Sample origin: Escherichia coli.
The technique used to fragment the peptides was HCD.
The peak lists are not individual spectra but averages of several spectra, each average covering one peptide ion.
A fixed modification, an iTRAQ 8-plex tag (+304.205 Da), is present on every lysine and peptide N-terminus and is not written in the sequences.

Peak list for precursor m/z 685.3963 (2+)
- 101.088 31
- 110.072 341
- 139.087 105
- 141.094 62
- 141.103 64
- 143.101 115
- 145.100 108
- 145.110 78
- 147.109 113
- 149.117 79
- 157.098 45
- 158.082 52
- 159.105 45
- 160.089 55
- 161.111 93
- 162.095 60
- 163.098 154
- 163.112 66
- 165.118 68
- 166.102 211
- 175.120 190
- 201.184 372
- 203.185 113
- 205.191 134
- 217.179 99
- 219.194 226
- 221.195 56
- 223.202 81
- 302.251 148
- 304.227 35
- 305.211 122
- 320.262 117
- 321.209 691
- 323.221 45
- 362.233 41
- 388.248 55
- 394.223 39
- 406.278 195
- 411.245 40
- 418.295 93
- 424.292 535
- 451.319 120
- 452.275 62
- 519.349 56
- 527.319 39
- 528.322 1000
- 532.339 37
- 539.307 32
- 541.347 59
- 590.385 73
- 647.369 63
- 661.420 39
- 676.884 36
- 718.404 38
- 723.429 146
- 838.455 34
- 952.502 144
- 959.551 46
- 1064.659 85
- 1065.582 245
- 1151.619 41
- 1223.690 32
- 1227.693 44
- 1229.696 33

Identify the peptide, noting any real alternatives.
INDAIQHVR (0.99)

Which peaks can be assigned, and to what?
110.07 -> imm(H), 175.12 -> y1, 723.43 -> y6, 952.50 -> y8, 305.21 -> cleaved tag, 418.30 -> b1, 647.37 -> b3, 959.55 -> b6, 411.25 -> y3, 394.22 -> y3-NH3, 718.40 -> b4, 532.34 -> b2, 676.88 -> p-NH3++, 838.46 -> y7, 539.31 -> y4

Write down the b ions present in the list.
b1, b2, b3, b4 and b6.

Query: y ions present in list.
y1, y3, y4, y6, y7 and y8.

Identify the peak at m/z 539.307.
Ion y4 is the peak at m/z 539.307: the last 4 residues (QHVR), charge 1+.

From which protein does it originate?
Aldehyde reductase Ahr (ahr, P27250), residues 317 to 325.